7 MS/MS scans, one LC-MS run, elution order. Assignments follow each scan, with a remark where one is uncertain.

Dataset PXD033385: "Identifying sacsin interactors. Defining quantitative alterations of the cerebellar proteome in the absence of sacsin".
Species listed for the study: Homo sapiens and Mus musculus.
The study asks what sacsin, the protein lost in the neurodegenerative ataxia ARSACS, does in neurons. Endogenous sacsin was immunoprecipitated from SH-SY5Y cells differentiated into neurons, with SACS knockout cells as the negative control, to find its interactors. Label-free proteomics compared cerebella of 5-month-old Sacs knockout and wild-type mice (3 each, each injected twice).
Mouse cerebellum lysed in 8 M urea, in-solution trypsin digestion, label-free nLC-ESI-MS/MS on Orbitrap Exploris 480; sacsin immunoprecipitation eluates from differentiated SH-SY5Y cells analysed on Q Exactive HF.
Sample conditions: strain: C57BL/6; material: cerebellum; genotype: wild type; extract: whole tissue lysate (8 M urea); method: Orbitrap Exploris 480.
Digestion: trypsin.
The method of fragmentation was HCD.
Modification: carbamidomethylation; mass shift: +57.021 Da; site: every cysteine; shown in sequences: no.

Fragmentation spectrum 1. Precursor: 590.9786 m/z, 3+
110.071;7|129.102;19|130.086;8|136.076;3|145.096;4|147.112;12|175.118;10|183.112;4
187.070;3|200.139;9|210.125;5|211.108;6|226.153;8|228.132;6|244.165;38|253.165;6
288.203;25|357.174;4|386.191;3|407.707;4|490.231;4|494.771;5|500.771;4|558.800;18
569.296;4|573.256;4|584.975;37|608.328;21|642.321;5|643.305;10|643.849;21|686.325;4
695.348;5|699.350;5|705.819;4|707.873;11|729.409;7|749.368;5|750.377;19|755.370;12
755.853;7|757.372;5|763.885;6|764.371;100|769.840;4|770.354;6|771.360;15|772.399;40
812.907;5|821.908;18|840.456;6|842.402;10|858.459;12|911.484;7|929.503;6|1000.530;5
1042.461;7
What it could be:
#1 QVEQAVQTAPYR[Methyl]GGPR (80%)
#2 none of these (20%)
Interpreted peaks:
136.076 imm. Y
175.118 y1
200.139 a2
210.125 b2-H2O
211.108 b2-NH3
228.132 b2
357.174 b3
494.771 y9²⁺
558.800 y10²⁺
584.975 precursor-H2O³⁺
608.328 y11²⁺
643.849 y12²⁺
707.873 y13²⁺
750.377 b14²⁺
763.885 y14-NH3²⁺
772.399 y14²⁺

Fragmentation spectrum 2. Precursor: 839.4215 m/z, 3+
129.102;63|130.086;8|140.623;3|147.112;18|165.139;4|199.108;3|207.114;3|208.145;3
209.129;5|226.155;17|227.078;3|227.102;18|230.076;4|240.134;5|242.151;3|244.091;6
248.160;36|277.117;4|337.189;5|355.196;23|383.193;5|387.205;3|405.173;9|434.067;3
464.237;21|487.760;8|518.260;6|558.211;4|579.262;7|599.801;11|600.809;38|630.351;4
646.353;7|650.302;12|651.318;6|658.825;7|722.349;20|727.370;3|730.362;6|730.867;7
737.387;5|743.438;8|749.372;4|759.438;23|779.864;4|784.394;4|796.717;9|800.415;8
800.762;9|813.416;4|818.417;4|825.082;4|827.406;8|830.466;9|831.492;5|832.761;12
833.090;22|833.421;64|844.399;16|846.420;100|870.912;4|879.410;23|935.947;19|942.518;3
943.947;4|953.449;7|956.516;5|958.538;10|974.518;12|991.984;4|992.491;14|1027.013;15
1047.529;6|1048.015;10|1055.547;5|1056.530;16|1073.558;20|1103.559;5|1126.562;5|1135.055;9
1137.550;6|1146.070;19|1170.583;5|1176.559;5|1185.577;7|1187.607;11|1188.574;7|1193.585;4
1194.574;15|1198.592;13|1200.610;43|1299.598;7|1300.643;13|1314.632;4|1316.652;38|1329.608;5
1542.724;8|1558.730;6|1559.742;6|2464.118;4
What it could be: not identified

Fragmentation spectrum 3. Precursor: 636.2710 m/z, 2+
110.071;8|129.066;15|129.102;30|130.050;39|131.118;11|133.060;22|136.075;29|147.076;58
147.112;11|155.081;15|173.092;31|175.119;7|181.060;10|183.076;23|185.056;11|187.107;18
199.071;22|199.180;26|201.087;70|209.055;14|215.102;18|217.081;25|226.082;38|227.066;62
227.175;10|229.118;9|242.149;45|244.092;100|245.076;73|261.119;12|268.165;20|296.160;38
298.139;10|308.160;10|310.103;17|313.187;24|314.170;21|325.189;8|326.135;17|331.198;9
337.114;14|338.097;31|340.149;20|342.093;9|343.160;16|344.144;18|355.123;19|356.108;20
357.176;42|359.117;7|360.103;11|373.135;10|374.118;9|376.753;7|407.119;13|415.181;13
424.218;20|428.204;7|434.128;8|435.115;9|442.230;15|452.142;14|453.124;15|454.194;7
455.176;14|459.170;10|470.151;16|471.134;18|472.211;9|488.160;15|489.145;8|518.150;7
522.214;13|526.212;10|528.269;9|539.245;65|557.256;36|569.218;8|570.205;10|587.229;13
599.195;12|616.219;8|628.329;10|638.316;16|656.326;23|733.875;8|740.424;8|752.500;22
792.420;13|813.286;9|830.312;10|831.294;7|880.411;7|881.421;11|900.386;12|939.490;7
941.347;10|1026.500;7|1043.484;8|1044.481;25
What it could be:
#1 EALQDVE[Dehydrated]DENQ (75%)
#2 EALQDVEDE[Dehydrated]NQ (10%)
#3 none of these (15%)
Interpreted peaks, assuming the first:
129.066 y1-H2O
130.050 y1-NH3
147.076 y1
173.092 a2
183.076 b2-H2O
201.087 b2
244.092 y2-NH3
261.119 y2
296.160 b3-H2O
313.187 ALQ internal
314.170 b3
326.135 DVE[Dehydrated] internal
338.097 E[Dehydrated]DE-H2O internal
343.160 QDV internal
356.108 E[Dehydrated]DE internal
357.176 LQD internal
359.117 DEN internal
373.135 y3-NH3
424.218 b4-H2O
442.230 b4
454.194 QDVE[Dehydrated] internal
455.176 VE[Dehydrated]DE internal
470.151 E[Dehydrated]DEN internal
488.160 y4-NH3
539.245 b5-H2O
557.256 b5
599.195 y5-NH3
616.219 y5
628.329 a6
638.316 b6-H2O
656.326 b6
813.286 y7-NH3
830.312 y7
941.347 y8-NH3

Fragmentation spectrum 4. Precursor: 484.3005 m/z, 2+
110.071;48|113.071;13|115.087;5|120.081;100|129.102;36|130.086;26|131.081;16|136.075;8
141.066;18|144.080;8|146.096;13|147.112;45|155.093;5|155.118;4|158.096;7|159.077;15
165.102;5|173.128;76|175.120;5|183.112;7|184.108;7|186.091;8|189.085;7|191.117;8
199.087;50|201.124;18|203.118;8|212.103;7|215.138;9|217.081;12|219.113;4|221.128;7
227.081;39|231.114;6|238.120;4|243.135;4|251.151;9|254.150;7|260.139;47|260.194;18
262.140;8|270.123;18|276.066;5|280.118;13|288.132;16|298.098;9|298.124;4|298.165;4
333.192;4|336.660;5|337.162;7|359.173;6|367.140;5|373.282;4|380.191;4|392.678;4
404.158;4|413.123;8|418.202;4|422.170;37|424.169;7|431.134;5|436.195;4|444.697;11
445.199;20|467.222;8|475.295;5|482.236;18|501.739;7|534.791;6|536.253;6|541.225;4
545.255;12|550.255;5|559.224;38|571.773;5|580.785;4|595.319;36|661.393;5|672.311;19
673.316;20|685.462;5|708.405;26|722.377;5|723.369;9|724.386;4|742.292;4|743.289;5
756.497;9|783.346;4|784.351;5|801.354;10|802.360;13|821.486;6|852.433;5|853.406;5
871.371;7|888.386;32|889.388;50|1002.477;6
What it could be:
#1 QT[Dehydrated]AAQLILK (70%)
#2 none of these (30%)
Interpreted peaks:
129.102 y1-H2O
130.086 y1-NH3
147.112 y1
184.108 a2
212.103 b2
260.194 y2
373.282 y3
475.295 precursor-H2O²⁺
482.236 b5
595.319 b6
685.462 y6
708.405 b7
756.497 y7
821.486 b8

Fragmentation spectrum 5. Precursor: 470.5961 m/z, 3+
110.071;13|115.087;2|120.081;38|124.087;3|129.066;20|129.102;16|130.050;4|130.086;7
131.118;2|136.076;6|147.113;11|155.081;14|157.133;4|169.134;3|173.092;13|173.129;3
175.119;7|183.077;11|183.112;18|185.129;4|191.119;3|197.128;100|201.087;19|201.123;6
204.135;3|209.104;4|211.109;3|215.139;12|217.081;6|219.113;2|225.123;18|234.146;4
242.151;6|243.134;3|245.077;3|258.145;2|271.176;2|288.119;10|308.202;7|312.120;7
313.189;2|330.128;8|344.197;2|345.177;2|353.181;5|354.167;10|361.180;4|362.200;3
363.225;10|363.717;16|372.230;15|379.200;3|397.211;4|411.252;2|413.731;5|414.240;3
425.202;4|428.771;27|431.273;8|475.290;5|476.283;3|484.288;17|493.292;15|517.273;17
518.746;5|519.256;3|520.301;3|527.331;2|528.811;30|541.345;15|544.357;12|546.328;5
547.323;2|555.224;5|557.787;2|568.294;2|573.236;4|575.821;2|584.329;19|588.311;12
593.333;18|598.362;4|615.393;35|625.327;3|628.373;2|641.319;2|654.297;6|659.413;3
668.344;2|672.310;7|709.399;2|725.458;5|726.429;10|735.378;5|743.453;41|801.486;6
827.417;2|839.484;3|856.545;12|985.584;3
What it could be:
#1 EIE[Dehydrated]AEIQALRQK (80%)
#2 E[Dehydrated]IEAEIQALRQK (5%)
Interpreted peaks, assuming the first:
129.102 y1-H2O
130.086 y1-NH3
147.113 y1
215.139 a2
225.123 b2-H2O
243.134 b2
258.145 y2-NH3
308.202 y5²⁺
312.120 E[Dehydrated]AE internal
313.189 IQA internal
354.167 b3
363.717 y6-NH3²⁺
372.230 y6²⁺
397.211 a4
425.202 b4
428.771 y7²⁺
431.273 y3
484.288 y8-H2O²⁺
493.292 y8²⁺
520.301 y9-NH3²⁺
527.331 y4-NH3
528.811 y9²⁺
544.357 y4
575.821 y10-NH3²⁺
584.329 y10²⁺
598.362 y5-NH3
615.393 y5
726.429 y6-NH3
743.453 y6
856.545 y7
985.584 y8

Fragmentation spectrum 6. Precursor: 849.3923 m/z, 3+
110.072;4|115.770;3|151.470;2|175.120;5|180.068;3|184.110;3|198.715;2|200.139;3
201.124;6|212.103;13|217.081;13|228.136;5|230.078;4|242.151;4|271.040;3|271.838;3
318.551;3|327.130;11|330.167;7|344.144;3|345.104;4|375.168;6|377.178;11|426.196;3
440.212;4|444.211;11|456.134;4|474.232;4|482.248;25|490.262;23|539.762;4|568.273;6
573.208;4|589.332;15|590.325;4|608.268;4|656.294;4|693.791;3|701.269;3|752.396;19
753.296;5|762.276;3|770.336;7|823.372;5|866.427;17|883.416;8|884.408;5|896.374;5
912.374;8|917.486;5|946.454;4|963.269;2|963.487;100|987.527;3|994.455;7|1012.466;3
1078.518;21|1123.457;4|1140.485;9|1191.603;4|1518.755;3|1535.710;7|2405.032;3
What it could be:
#1 TDLNPDNLQGGDDLDPNYVLS[Formyl]SR (45%)
#2 TDLNPDNLQGGDDLDPNYVLSS[Formyl]R (45%)
Interpreted peaks, assuming the first:
175.120 y1
184.110 NP-CO internal
200.139 LN-CO internal
212.103 NP internal
217.081 b2
228.136 LN internal
230.078 DN internal
242.151 LQ internal
327.130 NPD internal
330.167 b3
344.144 DDL internal
345.104 GGDD internal
375.168 PNY internal
377.178 y3
426.196 b4-H2O
440.212 DLNP internal
444.211 b4
474.232 PNYV internal
482.248 y8²⁺
490.262 y4
539.762 y9²⁺
568.273 PDNLQ internal
589.332 y5
656.294 b6
752.396 y6
753.296 b7-NH3
770.336 b7
823.372 y15-H2O²⁺
866.427 y7
883.416 b8
946.454 y8-NH3
963.487 y8
994.455 b9-NH3
1078.518 y9
1191.603 y10
1535.710 y14

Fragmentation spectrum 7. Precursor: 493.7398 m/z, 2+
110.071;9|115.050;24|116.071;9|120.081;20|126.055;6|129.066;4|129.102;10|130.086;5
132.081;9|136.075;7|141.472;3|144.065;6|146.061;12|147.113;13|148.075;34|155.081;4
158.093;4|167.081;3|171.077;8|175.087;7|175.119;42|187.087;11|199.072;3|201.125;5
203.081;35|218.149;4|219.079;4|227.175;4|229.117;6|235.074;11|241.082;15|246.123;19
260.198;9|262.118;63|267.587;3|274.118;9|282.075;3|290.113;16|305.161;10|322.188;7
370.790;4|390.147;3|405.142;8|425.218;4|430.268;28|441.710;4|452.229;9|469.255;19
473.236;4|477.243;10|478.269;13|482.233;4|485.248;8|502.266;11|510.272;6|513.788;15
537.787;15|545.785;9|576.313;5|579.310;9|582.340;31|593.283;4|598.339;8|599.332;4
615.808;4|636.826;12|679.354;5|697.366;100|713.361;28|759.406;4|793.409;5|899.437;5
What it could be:
#1 SW[Oxidation]DIFFR (75%)
#2 none of these (25%)
Interpreted peaks:
120.081 imm. F
158.093 y1-NH3
175.119 y1
262.118 a2
290.113 b2
305.161 y2-NH3
322.188 y2
405.142 b3
441.710 y6-NH3²⁺
452.229 y3-NH3
469.255 y3
582.340 y4
679.354 y5-H2O
697.366 y5
899.437 y6